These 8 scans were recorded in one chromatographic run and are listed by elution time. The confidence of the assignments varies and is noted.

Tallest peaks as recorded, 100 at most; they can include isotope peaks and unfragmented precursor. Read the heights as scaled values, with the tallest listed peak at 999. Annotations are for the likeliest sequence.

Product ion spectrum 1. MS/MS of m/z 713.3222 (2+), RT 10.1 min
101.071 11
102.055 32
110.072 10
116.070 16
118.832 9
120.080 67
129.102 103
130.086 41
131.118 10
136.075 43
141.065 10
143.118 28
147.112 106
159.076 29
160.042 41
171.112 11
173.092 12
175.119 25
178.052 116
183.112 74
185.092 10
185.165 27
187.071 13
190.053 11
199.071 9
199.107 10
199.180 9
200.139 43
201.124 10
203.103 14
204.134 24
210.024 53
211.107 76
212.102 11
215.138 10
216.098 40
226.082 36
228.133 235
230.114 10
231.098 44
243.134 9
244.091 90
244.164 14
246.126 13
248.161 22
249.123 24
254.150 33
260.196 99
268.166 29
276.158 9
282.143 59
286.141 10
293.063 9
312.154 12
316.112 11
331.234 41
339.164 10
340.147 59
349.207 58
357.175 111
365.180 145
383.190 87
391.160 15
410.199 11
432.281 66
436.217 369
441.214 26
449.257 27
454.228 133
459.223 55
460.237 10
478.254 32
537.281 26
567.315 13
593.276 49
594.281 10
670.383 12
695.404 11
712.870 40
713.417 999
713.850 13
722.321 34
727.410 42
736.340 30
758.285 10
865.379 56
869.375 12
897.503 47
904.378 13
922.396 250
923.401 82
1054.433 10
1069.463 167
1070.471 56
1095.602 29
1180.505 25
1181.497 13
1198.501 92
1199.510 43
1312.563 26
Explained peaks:
y1: 147.112
y2: 248.161
y3: 349.207
y4: 478.254
y5: 593.276
y6: 722.321
y7: 865.379
y8: 922.396
y9: 1069.463
y10: 1198.501
y11: 1312.563
b2: 228.133
b3: 357.175
y1-H2O: 129.102
y1-NH3: 130.086
y4-H2O: 460.237
y8-H2O: 904.378
y10-H2O: 1180.505
b2-NH3: 211.107
b3-H2O: 339.164
b3-NH3: 340.147
a2: 200.139
int NEF: 391.160
imm. E: 102.055
imm. F: 120.080
y5 M+1: 594.281
y8 M+1: 923.401
y9 M+1: 1070.471
y10 M+1: 1199.510
Best hit: LNEFGE(+14.02)EDETTK
Confidence in the match: weak
Also possible: LNEFGEE(+14.02)DETTK [very weak]
The site of the modification is ambiguous.

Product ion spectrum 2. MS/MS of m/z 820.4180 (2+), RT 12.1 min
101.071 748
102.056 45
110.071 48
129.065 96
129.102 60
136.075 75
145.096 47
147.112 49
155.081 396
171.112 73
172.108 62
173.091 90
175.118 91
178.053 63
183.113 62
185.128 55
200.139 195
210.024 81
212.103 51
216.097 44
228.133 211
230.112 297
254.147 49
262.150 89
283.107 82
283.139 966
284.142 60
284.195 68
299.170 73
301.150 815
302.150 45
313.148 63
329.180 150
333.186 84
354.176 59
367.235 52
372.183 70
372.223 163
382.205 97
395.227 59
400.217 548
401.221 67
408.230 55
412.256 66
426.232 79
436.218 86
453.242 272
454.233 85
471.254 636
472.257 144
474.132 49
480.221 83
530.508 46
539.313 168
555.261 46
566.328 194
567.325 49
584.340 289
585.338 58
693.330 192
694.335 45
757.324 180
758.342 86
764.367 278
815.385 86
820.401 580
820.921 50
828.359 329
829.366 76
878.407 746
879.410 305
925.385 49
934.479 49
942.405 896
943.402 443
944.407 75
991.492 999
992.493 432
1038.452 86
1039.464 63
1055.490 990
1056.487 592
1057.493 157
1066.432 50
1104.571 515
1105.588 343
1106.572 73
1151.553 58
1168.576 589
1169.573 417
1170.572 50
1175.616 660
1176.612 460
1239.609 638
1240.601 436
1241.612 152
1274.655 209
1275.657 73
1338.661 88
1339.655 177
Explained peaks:
y1: 175.118
y2: 262.150
y3: 333.186
y4: 480.221
y6: 757.324
y7: 828.359
y8: 942.405
y9: 1055.490
y10: 1168.576
y11: 1239.609
b2: 173.091
b3: 301.150
b4: 400.217
b5: 471.254
b6: 584.340
y6-CH4SO: 693.330
y7-CH4SO: 764.367
y8-CH4SO: 878.407
y8-NH3: 925.385
y9-CH4SO: 991.492
y10-CH4SO: 1104.571
y10-NH3: 1151.553
y11-CH4SO: 1175.616
b2-H2O: 155.081
b3-H2O: 283.139
b4-H2O: 382.205
b5-H2O: 453.242
b6-H2O: 566.328
a2: 145.096
a4: 372.223
int VA: 171.112
int AI: 185.128
int QV-CO: 200.139
int TQ-H2O: 212.103
int QV: 228.133
int TQ: 230.112
int VAI: 284.195
int QVA: 299.170
int TQV: 329.180
int QVAI: 412.256
imm. Q: 101.071
imm. Y: 136.075
b3-H2O M+1: 284.142
b3 M+1: 302.150
b4 M+1: 401.221
b5 M+1: 472.257
b6 M+1: 585.338
y6-CH4SO M+1: 694.335
y7 M+1: 829.366
y8-CH4SO M+1: 879.410
y8 M+1: 943.402
y8 M+2: 944.407
y9-CH4SO M+1: 992.493
y9 M+1: 1056.487
y9 M+2: 1057.493
y10 M+1: 1169.573
y10 M+2: 1170.572
y11-CH4SO M+1: 1176.612
Best hit: ATQVAILNANYM(+15.99)ASR selected as M+1
Confidence in the match: very strong
Also possible: -

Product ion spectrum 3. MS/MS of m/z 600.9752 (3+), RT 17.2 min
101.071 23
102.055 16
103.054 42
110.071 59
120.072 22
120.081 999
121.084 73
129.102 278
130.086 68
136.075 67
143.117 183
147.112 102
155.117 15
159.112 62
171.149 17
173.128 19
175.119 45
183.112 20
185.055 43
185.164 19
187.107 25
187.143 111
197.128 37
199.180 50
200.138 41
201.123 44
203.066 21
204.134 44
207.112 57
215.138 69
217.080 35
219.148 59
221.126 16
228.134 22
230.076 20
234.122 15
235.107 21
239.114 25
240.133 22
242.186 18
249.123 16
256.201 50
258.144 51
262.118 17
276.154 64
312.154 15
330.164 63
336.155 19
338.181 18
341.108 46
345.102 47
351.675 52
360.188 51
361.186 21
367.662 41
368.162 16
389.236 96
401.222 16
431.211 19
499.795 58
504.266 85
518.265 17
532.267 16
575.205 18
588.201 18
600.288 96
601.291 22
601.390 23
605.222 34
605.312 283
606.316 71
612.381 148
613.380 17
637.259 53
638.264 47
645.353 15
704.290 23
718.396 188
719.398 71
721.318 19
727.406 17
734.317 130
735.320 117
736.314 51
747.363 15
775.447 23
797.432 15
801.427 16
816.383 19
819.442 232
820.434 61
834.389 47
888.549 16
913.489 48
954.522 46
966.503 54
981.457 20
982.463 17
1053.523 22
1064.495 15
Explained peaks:
y1: 147.112
y2: 276.154
y3: 389.236
y4: 504.266
y5: 605.312
y6: 718.396
y7: 819.442
y8: 966.503
b2: 242.186
b6: 747.363
b7: 834.389
b8: 981.457
y1-H2O: 129.102
y1-NH3: 130.086
y2-H2O: 258.144
y7-H2O: 801.427
y7-H2O 2+: 401.222
y9-H2O 2+: 518.265
b7-H2O: 816.383
b9-H2O: 1064.495
int TL-CO: 187.143
int TL-H2O: 197.128
int FS-CO: 207.112
int TL: 215.138
int TD: 217.080
int FT-CO: 221.126
int ND: 230.076
int FS: 235.107
int FT: 249.123
int LTD-H2O: 312.154
int LTD: 330.164
int SFT: 336.155
int TLTD: 431.211
imm. E: 102.055
imm. F: 120.081
imm. F M+1: 121.084
y5 M+1: 606.316
y6 M+1: 719.398
b8 M+1: 982.463
Best hit: LKENDFSFTLTDLEK selected as M+1
Confidence in the match: very strong
Also possible: -

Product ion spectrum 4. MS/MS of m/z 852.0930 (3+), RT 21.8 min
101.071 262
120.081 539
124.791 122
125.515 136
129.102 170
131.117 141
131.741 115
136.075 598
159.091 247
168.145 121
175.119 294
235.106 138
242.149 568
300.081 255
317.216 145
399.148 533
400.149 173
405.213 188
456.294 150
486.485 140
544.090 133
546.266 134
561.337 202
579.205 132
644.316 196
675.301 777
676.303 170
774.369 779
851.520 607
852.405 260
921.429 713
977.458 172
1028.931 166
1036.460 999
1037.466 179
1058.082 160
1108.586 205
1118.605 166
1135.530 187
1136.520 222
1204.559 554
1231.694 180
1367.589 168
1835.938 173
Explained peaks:
y1: 175.119
y4: 546.266
y5: 675.301
y6: 774.369
y7: 921.429
y8: 1036.460
y9: 1135.530
b2: 242.149
b3: 405.213
b11-H2O 2+: 644.316
imm. Q: 101.071
imm. F: 120.081
imm. Y: 136.075
y5 M+1: 676.303
y8 M+1: 1037.466
Best hit: LQYLALHYSESLVDFVEQNER selected as M+1
Confidence in the match: strong
Also possible: -

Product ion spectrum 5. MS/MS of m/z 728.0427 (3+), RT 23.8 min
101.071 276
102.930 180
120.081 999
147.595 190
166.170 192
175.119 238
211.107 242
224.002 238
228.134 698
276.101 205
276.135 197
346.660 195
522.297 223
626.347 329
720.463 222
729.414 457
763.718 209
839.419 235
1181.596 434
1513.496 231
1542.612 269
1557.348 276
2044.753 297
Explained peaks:
y4: 522.297
y10: 1181.596
b2: 228.134
b6: 626.347
b2-NH3: 211.107
int M(+15.99)Q: 276.101
imm. Q: 101.071
imm. F: 120.081
Best hit: VQVDALM(+15.99)QVTSTLEQEFVK selected as M+1
Confidence in the match: weak
Also possible: -

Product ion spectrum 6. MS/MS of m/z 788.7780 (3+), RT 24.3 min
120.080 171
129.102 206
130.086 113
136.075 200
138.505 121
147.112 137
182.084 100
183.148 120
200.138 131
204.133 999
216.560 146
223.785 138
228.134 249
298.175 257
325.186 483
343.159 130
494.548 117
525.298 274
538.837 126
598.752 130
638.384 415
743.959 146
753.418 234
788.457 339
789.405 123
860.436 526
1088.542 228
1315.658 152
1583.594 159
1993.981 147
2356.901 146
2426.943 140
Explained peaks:
y1: 147.112
y2: 204.133
y8: 860.436
y10: 1088.542
b3: 298.175
b5: 525.298
b6: 638.384
y1-H2O: 129.102
y1-NH3: 130.086
int IN-CO: 200.138
int IN: 228.134
int PIN: 325.186
int NLD: 343.159
Best hit: ISPINIPSLINLDLSNNELVGK selected as M+1
Confidence in the match: strong
Also possible: -

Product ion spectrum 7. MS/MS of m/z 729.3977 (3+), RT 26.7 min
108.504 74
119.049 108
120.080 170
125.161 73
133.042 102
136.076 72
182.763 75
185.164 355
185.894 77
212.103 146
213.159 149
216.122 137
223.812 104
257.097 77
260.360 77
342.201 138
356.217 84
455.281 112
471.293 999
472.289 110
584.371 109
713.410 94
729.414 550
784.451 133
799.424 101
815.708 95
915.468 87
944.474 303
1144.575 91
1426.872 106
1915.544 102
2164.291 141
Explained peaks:
y4: 471.293
y5: 584.371
y6: 713.410
y7: 784.451
y8: 944.474
y10: 1144.575
b2: 213.159
b3: 342.201
b4: 455.281
b7: 799.424
a2: 185.164
int PN: 212.103
int IEI: 356.217
imm. C(cam): 133.042
Best hit: VIEILC(+57.02)AIQSLC(+57.02)AEIPNLK selected as M+2
Confidence in the match: very strong
Also possible: -

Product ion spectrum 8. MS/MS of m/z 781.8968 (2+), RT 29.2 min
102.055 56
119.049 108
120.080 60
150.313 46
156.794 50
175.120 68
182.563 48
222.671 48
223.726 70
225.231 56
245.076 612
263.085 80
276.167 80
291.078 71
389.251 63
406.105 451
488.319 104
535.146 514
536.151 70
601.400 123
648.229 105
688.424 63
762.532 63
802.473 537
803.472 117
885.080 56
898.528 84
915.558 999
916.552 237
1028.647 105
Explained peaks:
y1: 175.120
y2: 276.167
y3: 389.251
y4: 488.319
y5: 601.400
y6: 688.424
y7: 802.473
y8: 915.558
y9: 1028.647
b2: 291.078
b3: 406.105
b4: 535.146
b5: 648.229
y8-NH3: 898.528
a2: 263.085
int DE: 245.076
imm. E: 102.055
imm. F: 120.080
b4 M+1: 536.151
y7 M+1: 803.472
Best hit: C(+39.99)FDEIINSIVLTR
Confidence in the match: moderate
Also possible: -

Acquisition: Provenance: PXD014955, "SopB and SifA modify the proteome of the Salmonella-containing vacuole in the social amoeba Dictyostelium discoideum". The study covers Dictyostelium discoideum and Salmonella enterica subsp. enterica serovar Typhimurium str. 14028S. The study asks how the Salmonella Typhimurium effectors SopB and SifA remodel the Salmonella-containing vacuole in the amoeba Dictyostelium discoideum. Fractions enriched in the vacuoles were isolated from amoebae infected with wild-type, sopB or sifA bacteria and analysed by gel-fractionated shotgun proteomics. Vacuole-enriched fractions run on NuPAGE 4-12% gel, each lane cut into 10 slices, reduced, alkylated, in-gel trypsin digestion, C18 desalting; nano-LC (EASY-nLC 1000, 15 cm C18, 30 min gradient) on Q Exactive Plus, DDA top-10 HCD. Recorded for this sample: fraction: gel slice 3. The digesting enzyme was trypsin. The method of fragmentation was HCD.